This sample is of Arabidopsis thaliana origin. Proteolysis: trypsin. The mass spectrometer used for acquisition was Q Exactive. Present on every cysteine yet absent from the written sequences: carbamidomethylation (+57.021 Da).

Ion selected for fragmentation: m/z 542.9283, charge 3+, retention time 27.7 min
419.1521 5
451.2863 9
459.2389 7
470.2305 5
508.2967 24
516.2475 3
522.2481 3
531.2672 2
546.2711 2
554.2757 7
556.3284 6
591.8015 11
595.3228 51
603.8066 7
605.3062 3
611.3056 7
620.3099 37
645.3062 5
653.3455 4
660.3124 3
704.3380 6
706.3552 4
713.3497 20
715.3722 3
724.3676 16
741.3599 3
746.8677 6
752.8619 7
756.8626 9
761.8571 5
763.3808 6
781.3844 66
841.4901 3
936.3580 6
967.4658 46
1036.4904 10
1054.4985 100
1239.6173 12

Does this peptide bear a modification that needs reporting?
Modifications to report: none.

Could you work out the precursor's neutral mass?
(m/z − 1.00728) × 3 = 1625.763 Da.

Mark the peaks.
internal SWGK 459.2389; y4 508.2967; y10++ 591.8015; y5 595.3228; y11-H2O++ 611.3056; y11++ 620.3099; b6 660.3124; y12-H2O++ 704.3380; y6-H2O 706.3552; y12++ 713.3497; y6 724.3676; y13++ 756.8626; y7-H2O 763.3808; y7 781.3844; y8 967.4658; y9-H2O 1036.4904; y9 1054.4985; y11 1239.6173

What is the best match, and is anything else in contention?
1. NSWGKSWGESGYLR, confident

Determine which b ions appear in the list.
b6.